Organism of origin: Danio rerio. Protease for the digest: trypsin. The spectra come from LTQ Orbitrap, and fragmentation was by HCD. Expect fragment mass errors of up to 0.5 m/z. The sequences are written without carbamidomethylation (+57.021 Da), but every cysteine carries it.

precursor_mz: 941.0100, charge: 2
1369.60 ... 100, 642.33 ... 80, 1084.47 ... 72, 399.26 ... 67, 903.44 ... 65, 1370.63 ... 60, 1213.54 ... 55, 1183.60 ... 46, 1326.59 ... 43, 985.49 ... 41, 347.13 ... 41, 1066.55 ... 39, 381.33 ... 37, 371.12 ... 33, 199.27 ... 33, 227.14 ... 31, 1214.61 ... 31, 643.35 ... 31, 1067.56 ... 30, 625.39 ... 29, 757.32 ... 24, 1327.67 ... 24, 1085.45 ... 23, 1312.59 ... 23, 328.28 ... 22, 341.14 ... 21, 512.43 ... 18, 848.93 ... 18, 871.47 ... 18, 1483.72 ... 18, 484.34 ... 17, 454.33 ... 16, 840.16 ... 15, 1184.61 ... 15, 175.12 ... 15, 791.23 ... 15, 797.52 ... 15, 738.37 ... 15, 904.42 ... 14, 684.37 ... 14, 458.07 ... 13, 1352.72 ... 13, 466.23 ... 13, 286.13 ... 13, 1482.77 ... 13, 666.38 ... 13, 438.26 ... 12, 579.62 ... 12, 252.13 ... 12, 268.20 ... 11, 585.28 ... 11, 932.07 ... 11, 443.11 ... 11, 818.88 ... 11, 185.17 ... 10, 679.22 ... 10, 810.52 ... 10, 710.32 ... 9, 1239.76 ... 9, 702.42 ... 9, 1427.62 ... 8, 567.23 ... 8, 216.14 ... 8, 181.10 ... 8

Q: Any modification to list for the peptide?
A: Nope.

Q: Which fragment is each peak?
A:
ion	m/z
y1	175.12
a2	199.27
b2	227.14
b3	328.28
y3	347.13
b4	399.26
a5	484.34
b5	512.43
y6-NH3	625.39
y6	642.33
y6 13C	643.35
y7	757.32
b8	797.52
y8	871.47
precursor-H2O++	932.07
y9	985.49
y10	1084.47
y10 13C	1085.45
y11	1183.60
y11 13C	1184.61
b12	1239.76
y12	1312.59
y13	1369.60
y13 13C	1370.63
y14	1482.77

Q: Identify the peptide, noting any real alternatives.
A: {"LITAIGEVVNNDPVVGDR": "high, 99%"}

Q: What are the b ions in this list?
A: b2, b3, b4, b5, b8 and b12.